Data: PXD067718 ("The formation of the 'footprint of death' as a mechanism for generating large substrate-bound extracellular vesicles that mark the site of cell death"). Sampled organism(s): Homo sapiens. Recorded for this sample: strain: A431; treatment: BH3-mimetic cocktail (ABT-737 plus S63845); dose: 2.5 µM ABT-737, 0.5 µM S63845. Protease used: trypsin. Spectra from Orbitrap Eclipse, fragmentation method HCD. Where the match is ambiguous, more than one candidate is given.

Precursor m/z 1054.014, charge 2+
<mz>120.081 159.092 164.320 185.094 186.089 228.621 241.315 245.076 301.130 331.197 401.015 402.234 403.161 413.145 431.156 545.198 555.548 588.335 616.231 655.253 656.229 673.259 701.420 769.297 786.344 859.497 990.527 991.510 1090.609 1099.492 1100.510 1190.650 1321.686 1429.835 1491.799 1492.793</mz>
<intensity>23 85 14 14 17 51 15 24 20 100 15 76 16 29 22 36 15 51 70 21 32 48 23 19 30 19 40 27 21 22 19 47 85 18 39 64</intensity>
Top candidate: [Acetyl]-DSWNAGIMTVMSALSVAPSK 0.80
Peak labels: immonium W at 159.092 | internal PS at 185.094 | internal NA at 186.089 | b(2) at 245.076 | internal WN at 301.130 | y(3) at 331.197 | y(4) at 402.234 | a(3) at 403.161 | b(3)-H2O at 413.145 | b(3) at 431.156 | b(4) at 545.198 | y(6) at 588.335 | b(5) at 616.231 | b(6)-H2O at 655.253 | b(6)-NH3 at 656.229 | b(6) at 673.259 | y(7) at 701.420 | b(7) at 786.344 | y(9) at 859.497 | y(10) at 990.527 | b(10)-H2O at 1099.492 | y(12) at 1190.650 | y(13) at 1321.686 | y(15) at 1491.799 | y(15) iso1 at 1492.793